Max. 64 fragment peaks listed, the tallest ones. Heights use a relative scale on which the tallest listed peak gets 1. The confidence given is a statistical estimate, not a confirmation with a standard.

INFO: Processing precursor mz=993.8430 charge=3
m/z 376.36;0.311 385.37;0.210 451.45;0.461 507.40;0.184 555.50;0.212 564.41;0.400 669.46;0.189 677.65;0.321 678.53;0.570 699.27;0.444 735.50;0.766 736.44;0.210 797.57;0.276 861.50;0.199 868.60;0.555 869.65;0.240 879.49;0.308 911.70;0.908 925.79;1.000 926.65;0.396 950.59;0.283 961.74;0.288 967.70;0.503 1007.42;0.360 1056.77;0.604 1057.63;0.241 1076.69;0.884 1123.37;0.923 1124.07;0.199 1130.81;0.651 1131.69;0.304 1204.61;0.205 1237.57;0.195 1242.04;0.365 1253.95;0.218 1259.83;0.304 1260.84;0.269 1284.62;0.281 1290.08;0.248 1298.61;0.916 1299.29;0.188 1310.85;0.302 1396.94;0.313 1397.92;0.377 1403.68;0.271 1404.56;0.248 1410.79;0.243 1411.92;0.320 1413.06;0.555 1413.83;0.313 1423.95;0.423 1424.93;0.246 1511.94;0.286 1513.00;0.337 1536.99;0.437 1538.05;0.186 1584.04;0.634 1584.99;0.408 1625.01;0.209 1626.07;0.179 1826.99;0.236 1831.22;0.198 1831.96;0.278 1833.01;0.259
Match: [TMTpro]-AMIDSGASGNFIDHEYVAQNGIPLR
Est. probability: 99%
Molecular formula: C124[13C]7H204N34[15N]2O41S
Error: +6.4 ppm
Explained intensity: 57%
Bond coverage: 18 of 24
Assignments:
m/z 376.36;0.311 [b1] 385.37;0.210 [y3] 451.45;0.461 [?] 507.40;0.184 [b2] 555.50;0.212 [y5] 564.41;0.400 [?] 669.46;0.189 [y6] 677.65;0.321 [y18^3+] 678.53;0.570 [?] 699.27;0.444 [y12^2+] 735.50;0.766 [b4] 736.44;0.210 [b4 isotope] 797.57;0.276 [y7] 861.50;0.199 [?] 868.60;0.555 [y8] 869.65;0.240 [y8 isotope] 879.49;0.308 [b6] 911.70;0.908 [?] 925.79;1.000 [b15^2+] 926.65;0.396 [?] 950.59;0.283 [b7] 961.74;0.288 [?] 967.70;0.503 [y9] 1007.42;0.360 [b16^2+] 1056.77;0.604 [b17^2+] 1057.63;0.241 [?] 1076.69;0.884 [b9-H2O] 1123.37;0.923 [y21^2+] 1124.07;0.199 [?] 1130.81;0.651 [y10] 1131.69;0.304 [y10 isotope] 1204.61;0.205 [?] 1237.57;0.195 [y23^2+] 1242.04;0.365 [b21^2+] 1253.95;0.218 [?] 1259.83;0.304 [y11] 1260.84;0.269 [y11 isotope] 1284.62;0.281 [?] 1290.08;0.248 [?] 1298.61;0.916 [b22^2+] 1299.29;0.188 [?] 1310.85;0.302 [?] 1396.94;0.313 [y12] 1397.92;0.377 [?] 1403.68;0.271 [b24^2+] 1404.56;0.248 [?] 1410.79;0.243 [?] 1411.92;0.320 [?] 1413.06;0.555 [?] 1413.83;0.313 [?] 1423.95;0.423 [?] 1424.93;0.246 [?] 1511.94;0.286 [y13] 1513.00;0.337 [?] 1536.99;0.437 [?] 1538.05;0.186 [?] 1584.04;0.634 [?] 1584.99;0.408 [?] 1625.01;0.209 [y14] 1626.07;0.179 [y14 isotope] 1826.99;0.236 [?] 1831.22;0.198 [?] 1831.96;0.278 [b15-H2O] 1833.01;0.259 [b15-H2O isotope]

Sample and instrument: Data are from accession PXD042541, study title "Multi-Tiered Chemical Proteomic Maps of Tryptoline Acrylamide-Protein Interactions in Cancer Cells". Species sampled: Homo sapiens. The study maps protein targets of stereochemically defined, alkyne-tagged tryptoline acrylamide electrophiles (stereoprobes) in human cancer cells. It combines protein-directed and cysteine-directed activity-based protein profiling of compound-treated cells. Each run appears to combine several compound treatments in one multiplexed sample. Sample details: strain: Ramos; material: cells. Enzymatic digestion was performed using trypsin. Note that fragmentation was by CID. Fragment masses are of low resolution, good to about 0.5 m/z.